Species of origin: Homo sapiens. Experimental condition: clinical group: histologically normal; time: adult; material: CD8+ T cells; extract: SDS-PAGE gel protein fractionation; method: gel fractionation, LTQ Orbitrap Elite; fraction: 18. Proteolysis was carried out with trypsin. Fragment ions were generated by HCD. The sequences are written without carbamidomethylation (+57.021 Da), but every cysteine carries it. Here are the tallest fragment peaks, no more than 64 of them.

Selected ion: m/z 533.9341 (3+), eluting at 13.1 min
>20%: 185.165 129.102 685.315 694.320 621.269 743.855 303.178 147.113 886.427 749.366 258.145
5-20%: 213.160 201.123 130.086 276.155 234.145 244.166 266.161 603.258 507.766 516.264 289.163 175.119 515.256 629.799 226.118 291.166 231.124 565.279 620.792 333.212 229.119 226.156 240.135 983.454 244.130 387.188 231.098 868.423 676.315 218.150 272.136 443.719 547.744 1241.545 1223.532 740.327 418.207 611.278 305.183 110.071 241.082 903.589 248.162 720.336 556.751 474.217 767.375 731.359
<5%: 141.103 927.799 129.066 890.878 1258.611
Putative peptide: LVEEDKHKSEEEK
Assignment confidence: very high
Formula: C67H110N18O27 | Precursor error: +1.1 ppm | From protein: GTPase IMAP family member 7 (GIMAP7, Q8NHV1) | Location: 234-246 | Protein's organism: Homo sapiens
Annotated peaks:
185.165: a2
129.102: y1-H2O
685.315: y11-H2O++
694.320: y11++
621.269: y5
743.855: y12++
147.113: y1
886.427: y7
749.366: y6
258.145: y2-H2O
213.160: b2
201.123: int VE-CO
130.086: y1-NH3
276.155: y2
266.161: int KH
603.258: y5-H2O
507.766: y8++
629.799: y10++
565.279: y9++
620.792: y10-H2O++
229.119: int VE
244.130: int DK
387.188: y3-H2O
868.423: y7-H2O
443.719: y7++
110.071: H immonium
474.217: int KSEE
731.359: y6-H2O